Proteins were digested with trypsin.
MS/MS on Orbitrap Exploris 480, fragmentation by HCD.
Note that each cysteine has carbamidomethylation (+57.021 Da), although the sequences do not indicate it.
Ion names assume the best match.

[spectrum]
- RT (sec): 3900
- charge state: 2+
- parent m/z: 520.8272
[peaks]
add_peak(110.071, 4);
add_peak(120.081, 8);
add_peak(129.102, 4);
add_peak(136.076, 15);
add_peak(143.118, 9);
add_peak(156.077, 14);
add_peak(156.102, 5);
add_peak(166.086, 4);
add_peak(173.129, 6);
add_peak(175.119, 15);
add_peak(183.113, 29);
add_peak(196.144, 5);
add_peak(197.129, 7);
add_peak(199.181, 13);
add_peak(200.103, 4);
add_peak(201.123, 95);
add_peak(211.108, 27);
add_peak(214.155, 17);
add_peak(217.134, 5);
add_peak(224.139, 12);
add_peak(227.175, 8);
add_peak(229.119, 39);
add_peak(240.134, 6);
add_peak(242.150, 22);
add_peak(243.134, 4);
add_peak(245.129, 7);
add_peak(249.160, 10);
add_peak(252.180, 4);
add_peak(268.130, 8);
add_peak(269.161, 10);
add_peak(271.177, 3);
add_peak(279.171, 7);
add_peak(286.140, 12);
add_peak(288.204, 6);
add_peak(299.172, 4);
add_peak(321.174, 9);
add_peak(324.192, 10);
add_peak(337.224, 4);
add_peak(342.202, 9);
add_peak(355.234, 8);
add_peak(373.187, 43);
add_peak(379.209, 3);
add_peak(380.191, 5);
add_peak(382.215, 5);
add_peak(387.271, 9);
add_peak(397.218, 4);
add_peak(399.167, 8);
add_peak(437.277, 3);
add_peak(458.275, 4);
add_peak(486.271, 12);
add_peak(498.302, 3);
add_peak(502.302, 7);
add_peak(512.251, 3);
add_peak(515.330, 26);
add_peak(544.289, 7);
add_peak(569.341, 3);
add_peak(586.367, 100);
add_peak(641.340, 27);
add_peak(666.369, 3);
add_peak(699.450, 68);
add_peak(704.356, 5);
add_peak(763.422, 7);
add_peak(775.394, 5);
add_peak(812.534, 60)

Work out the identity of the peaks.
y1 175.119 | y2 288.204 | y3 387.271 | y4 515.330 | y5 586.367 | y6 699.450 | y7 812.534 | b2 229.119 | b3 342.202 | y2-NH3 271.177 | y4-NH3 498.302 | y5-NH3 569.341 | b2-H2O 211.108 | b3-H2O 324.192 | b4-H2O 437.277 | a2 201.123 | internal LL-CO 199.181 | internal AQ 200.103 | internal LL 227.175 | internal AQV 299.172

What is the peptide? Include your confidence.
1) EVLLAQVLR: 99%